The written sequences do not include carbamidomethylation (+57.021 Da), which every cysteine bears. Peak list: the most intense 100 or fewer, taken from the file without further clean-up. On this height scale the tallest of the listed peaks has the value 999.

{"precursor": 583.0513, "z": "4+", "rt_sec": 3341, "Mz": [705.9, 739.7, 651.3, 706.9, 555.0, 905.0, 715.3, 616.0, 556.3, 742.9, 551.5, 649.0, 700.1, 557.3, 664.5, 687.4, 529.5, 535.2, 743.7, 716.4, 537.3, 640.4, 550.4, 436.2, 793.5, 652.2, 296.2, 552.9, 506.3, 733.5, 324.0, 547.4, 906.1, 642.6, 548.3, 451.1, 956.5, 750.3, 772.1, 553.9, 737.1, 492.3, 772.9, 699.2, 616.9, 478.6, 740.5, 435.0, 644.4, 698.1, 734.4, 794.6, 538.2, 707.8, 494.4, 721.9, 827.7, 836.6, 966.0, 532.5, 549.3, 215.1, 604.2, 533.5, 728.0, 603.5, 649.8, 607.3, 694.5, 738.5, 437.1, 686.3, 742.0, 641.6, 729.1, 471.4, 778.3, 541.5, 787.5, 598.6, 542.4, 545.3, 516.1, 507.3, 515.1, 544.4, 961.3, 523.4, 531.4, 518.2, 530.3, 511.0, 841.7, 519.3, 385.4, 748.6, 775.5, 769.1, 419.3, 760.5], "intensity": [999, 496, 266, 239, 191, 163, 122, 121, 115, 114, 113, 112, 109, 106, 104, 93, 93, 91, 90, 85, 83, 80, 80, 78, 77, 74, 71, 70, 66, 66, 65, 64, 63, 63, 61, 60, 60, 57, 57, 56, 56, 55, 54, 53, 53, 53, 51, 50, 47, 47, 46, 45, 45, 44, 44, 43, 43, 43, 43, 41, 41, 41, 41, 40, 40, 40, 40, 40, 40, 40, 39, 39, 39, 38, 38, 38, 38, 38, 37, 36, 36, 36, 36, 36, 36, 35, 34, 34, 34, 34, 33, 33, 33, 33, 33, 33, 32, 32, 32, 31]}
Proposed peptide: LTGIK(+8)HELQANCYEEVK(+8)DR(+10)
Conf.: 0.99
Elemental formula: C80[13C]18H159N21[15N]8O33S
Calculated mass: 2328.1742 Da
Share of listed intensity explained: 41%
Protein's organism: Homo sapiens
Order taken from the database: G3-I4, H6-E7, N11-C12, K17-R19
Labelled peaks:
436.2  y3
535.2  y4
664.5  y5
793.5  y6
956.5  y7
616.0  y9++
651.3  y10++
715.3  y11++
905.0  y14++
705.9  y17+++
739.7  y18+++
215.1  b2
385.4  b4
787.5  b7
550.4  b10++
687.4  b12++
556.3  b14+++
640.4  b6-H2O
794.6  y6 M+1

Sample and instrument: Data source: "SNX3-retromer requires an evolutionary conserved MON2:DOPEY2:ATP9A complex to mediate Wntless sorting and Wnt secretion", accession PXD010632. Taxon: Homo sapiens. The sample: strain: RPE-1; material: cell lysate; extract: GFP nanotrap immunoprecipitation; silac channels: GFP (light), GFP-SNX3 (medium), GFP-SNX12 (heavy). Proteins were proteolysed with trypsin. Which instrument and fragmentation? LTQ Orbitrap Velos and CID. Expect fragment mass errors of up to 0.5 m/z.